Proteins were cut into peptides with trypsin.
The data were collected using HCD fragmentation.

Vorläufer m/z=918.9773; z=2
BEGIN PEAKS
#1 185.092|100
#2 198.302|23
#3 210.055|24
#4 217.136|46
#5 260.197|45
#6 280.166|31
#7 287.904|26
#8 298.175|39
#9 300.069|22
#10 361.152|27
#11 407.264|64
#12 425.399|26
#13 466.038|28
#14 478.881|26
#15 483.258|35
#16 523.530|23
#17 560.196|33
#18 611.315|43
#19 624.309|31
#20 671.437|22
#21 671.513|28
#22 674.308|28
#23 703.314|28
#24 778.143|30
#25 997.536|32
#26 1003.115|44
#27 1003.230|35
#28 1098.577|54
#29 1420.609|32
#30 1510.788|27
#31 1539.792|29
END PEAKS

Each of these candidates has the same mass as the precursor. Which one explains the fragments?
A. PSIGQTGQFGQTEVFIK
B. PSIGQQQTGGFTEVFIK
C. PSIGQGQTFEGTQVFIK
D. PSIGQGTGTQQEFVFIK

Answer: B

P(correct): 99%
Annotation:
- 185.092: b2+
- 260.197: y2+
- 280.166: b3-H2O+
- 298.175: b3+
- 407.264: y3+
- 483.258: b5+
- 611.315: b6+
- 997.536: y9+
- 1098.577: y10+
- 1539.792: y14+